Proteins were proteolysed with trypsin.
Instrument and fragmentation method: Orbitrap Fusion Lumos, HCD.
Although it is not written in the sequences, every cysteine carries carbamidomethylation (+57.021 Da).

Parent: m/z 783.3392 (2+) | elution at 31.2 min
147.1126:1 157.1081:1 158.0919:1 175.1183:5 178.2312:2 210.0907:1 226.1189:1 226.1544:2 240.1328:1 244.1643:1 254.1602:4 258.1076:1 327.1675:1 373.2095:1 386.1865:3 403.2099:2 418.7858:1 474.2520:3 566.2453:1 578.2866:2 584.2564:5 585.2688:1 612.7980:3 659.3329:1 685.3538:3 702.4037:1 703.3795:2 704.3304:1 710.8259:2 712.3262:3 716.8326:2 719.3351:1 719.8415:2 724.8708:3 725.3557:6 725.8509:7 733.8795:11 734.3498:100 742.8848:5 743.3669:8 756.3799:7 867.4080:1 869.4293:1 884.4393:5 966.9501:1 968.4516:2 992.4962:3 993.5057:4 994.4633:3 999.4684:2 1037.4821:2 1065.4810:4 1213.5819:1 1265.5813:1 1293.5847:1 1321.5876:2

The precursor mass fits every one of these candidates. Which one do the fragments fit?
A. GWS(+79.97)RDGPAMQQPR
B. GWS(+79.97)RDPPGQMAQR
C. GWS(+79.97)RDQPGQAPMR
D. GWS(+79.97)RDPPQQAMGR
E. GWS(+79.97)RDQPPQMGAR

Choice C, GWS(+79.97)RDQPGQAPMR. A count of matched b and y ions gives 5 for A, 4 for B, 8 for C, 4 for D and 6 for E.

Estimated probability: 99%
Annotated peaks: 175.12 = y1 | 403.21 = y3 | 474.25 = y4 | 659.33 = y6 | 756.38 = y7 | 884.44 = y8 | 999.47 = y9 | 578.29 = y10++ | 157.11 = y1-H2O | 158.09 = y1-NH3 | 386.19 = y3-NH3 | 867.41 = y8-NH3 | 612.80 = y11-H3PO4++ | 584.26 = b5-H3PO4 | 1065.48 = b10-H3PO4 | 1293.58 = b12-H3PO4 | 734.35 = parent-H3PO4++ | 226.12 = int QP